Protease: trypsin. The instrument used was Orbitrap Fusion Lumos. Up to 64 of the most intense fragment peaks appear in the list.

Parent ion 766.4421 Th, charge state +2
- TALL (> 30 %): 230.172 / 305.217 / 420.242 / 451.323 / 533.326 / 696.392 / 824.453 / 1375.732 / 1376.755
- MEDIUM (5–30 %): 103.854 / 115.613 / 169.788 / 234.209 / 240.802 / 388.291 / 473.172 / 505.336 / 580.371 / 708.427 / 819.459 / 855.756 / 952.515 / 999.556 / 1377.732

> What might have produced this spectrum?
(tmtpro)-DLYQQEK(tmtpro) 0.90

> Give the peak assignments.
  305.217 intact tag
  420.242 b(1)
  451.323 y(1)
  505.336 a(2)
  533.326 b(2)
  580.371 y(2)
  696.392 b(3)
  708.427 y(3)
  819.459 y(4)-NH3
  824.453 b(4)
  952.515 b(5)
  999.556 y(5)

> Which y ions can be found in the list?
y1, y2, y3 and y5.

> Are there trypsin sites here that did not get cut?
No site was missed.

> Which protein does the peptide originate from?
Calcium-transporting ATPase type 2C member 1 (Atp2c1, Q80XR2), residues 507 to 513.

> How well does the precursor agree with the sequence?
A theoretical m/z of 766.4342 puts the error at +10.3 ppm.